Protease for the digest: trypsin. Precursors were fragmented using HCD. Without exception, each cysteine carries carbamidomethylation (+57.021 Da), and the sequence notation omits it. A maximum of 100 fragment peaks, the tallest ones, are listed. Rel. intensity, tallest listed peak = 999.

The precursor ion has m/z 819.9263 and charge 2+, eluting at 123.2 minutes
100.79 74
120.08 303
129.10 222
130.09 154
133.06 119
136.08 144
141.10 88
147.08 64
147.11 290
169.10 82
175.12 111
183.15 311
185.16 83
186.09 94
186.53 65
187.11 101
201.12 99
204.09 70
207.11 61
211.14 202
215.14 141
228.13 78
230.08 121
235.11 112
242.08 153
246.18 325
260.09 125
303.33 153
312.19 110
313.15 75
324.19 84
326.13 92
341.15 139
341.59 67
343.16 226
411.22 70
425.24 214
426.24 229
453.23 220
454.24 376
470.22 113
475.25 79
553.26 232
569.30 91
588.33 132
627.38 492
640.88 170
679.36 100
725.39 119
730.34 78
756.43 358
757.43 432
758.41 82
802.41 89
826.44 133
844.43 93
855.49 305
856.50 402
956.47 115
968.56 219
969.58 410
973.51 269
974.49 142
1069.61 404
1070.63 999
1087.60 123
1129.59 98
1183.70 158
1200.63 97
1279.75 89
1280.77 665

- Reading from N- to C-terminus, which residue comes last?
  Lysine, written K.

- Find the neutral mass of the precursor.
  The neutral mass is 1637.838 Da, from (m/z − 1.00728) × 2.

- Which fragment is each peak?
  y1 +K 147.11
y2 +V 246.18
y4 +ND 475.25
y5 +L 588.33
y6 +H 725.39
y7 +T 826.44
y8 +F 973.51
b3 +[-17.0265]-QVI 324.19
b5 +ND 553.26
y1-H2O 129.10
y1-NH3 130.09
y8-NH3 956.47
Imm-F 120.08

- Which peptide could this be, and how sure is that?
  [-17.0265]-QVINDLFTHLNDVK
Conf.: confident